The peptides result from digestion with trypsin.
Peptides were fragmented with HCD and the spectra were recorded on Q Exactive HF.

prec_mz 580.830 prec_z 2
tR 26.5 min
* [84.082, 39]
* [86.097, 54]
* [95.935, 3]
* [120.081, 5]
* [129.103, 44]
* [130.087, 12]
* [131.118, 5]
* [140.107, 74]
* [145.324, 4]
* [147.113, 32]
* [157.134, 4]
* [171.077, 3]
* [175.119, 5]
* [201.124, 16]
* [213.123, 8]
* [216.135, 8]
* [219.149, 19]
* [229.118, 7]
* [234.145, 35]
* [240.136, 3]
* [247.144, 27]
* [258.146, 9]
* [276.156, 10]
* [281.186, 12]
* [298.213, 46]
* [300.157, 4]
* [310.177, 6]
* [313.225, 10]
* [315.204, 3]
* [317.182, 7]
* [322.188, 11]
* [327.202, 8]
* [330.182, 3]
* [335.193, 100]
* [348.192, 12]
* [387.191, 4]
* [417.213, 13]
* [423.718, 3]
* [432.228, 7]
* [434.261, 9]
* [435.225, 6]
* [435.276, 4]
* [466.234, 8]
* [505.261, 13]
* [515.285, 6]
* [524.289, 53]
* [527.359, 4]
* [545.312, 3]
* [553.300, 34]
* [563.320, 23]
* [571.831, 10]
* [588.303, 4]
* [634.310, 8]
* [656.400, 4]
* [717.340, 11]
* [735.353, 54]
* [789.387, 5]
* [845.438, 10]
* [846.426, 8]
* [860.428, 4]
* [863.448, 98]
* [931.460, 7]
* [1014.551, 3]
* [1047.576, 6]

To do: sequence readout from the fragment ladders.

The precursor is at m/z 580.830, its charge is 2+, and its neutral mass is 1159.645 Da.

y series from the C-terminal end, starting value H2O + H+ (19.018):
y1 147.113: +128.095 = K
y2 276.156: +129.043 = E
y4 505.261: +229.105 = perhaps Q + T (order unknown)
y5 634.310: +129.049 = E
y6 735.353: +101.043 = T
y7 863.448: +128.095 = K
y? 1047.576: +184.128 = perhaps A + L/I (order unknown)
From the last y ion to the intact peptide (MH+): 113.08 = L/I

Series: b; read from: N-terminus; start: a proton (1.007):
b? 298.213: +297.206 = residues left unassigned
b? 527.359: +229.146 = perhaps K + T (order unknown)
b? 656.400: +129.041 = E
b? 1014.551: +358.151 = residues left unassigned
End of the b ladder to MH+ - H2O: 128.09 = K

The steps fix L<184.128>KTE<229.105>EK, where a mass stands for residues that they leave open. Each L may be isoleucine.

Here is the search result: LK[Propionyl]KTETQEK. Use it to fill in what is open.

K[Propionyl] accounts for the 184.128 gap (calc. 184.121).
TQ accounts for the 229.105 gap (calc. 229.106).
Its calculated mass is 1159.645 Da, and the precursor gives 1159.645.

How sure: strong, 90%
Ions assigned: 84.082 = imm. K-NH3, 86.097 = imm. L/I, 129.103 = y1-H2O, 130.087 = y1-NH3, 147.113 = y1, 258.146 = y2-H2O, 276.156 = y2, 281.186 = b2-NH3, 298.213 = b2, 313.225 = K[Propionyl]K internal, 387.191 = y3-NH3, 423.718 = y7-NH3²⁺, 432.228 = y7²⁺, 505.261 = y4, 515.285 = y8-H2O²⁺, 524.289 = y8²⁺, 527.359 = b4, 571.831 = p-H2O²⁺, 634.310 = y5, 656.400 = b5, 717.340 = y6-H2O, 735.353 = y6, 845.438 = y7-H2O, 846.426 = y7-NH3, 863.448 = y7, 1014.551 = b8, 1047.576 = y8